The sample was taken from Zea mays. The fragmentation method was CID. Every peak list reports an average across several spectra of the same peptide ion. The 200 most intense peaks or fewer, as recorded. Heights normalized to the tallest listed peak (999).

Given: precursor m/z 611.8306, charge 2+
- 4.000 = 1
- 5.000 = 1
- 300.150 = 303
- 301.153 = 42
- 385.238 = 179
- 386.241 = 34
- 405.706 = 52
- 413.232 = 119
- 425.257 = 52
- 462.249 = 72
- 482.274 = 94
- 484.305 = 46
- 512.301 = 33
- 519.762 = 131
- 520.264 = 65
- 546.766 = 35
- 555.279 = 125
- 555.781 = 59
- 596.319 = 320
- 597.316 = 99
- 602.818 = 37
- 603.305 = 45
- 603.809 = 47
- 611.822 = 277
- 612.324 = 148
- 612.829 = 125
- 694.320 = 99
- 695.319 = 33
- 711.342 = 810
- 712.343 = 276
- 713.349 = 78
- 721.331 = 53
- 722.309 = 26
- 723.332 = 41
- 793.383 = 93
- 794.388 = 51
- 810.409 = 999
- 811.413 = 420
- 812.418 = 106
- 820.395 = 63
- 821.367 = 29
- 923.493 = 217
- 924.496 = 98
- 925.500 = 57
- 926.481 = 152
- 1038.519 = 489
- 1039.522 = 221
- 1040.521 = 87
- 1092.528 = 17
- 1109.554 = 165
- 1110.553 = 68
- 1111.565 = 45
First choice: LADIVDNGHLR
How sure: very strong
Modified residues: none | Share of listed intensity explained: 95% | Cleavages seen: 8 of 10
Marked peaks: y3 +HLR at 425.257 | y4 +G at 482.274 | y5 +N at 596.319 | y6 +D at 711.342 | y7 +V at 810.409 | y7++ at 405.706 | y8 +I at 923.493 | y8++ at 462.249 | y9 +D at 1038.519 | y9++ at 519.762 | y10 +A at 1109.554 | y10++ at 555.279 | b3 +LAD at 300.150 | b4 +I at 413.232 | b5 +V at 512.301 | y6-NH3 at 694.320 | y7-NH3 at 793.383 | y10-NH3 at 1092.528 | y10-NH3++ at 546.766 | a4 at 385.238 | a5 at 484.305 | p-H2O++ at 602.818 | p-NH3++ at 603.305 | p++ at 611.822 | b3 13C at 301.153 | a4 13C at 386.241 | y9++ 13C at 520.264 | y10++ 13C at 555.781 | y5 13C at 597.316 | p-NH3++ 13C at 603.809 | p++ 13C at 612.324 | p++ 13C2 at 612.829 | y6-NH3 13C at 695.319 | y6 13C at 712.343 | y6 13C2 at 713.349 | y7-NH3 13C at 794.388 | y7 13C at 811.413 | y7 13C2 at 812.418 | y8 13C at 924.496 | y8 13C2 at 925.500 | y9 13C at 1039.522 | y9 13C2 at 1040.521 | y10 13C at 1110.553 | y10 13C2 at 1111.565